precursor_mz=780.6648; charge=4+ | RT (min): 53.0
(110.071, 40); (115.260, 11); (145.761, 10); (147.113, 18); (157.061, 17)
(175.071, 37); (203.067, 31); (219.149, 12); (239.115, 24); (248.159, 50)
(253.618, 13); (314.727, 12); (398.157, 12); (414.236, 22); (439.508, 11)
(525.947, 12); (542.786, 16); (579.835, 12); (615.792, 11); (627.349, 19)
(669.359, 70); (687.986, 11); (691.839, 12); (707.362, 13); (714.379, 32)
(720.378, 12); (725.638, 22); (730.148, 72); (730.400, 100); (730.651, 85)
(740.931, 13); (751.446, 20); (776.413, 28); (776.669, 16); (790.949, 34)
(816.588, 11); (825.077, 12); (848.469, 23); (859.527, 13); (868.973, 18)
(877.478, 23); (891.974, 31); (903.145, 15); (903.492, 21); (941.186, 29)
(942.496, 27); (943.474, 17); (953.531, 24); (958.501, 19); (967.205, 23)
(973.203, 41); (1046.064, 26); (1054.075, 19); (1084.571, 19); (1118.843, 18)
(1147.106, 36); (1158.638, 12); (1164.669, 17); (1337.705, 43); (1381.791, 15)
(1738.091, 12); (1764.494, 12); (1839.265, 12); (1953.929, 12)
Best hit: N[Deamidated]SPLVSRLTLYDIAHTPGVAADLSHIETK
Reliability: 90%
Mods: deamidation on N1
Monoisotopic mass: 3118.6299 Da
Cleavages seen: 12 of 28
Source protein: Malate dehydrogenase, mitochondrial (MDH2, P40926)
Species: Homo sapiens
Observed mass: 3118.630 Da
Order not fixed by the main ion series: N1-S2, P3-L4, V5-A14, H15-T16, P17-V19, H25-E27
Assigned peaks: y1 (147.113), y2 (248.159), y5 (627.349), y6 (714.379), y7^2 (414.236), y8 (942.496), y10 (1084.571), y10^2 (542.786), y13 (1337.705), y13^2 (669.359), y15^3 (525.947), y25^3 (903.145), y27^3 (973.203), y27^4 (730.148), b2 (203.067), b16^2 (891.974), b20^2 (1054.075), b22^2 (1147.106), a2 (175.071), prec-NH3^4 (776.413), immonium H (110.071), y27^4 M+1 (730.400), y27^4 M+2 (730.651), prec-NH3^4 M+1 (776.669)

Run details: The sample was prepared from Homo sapiens. enzyme=trypsin. Fragmented using HCD.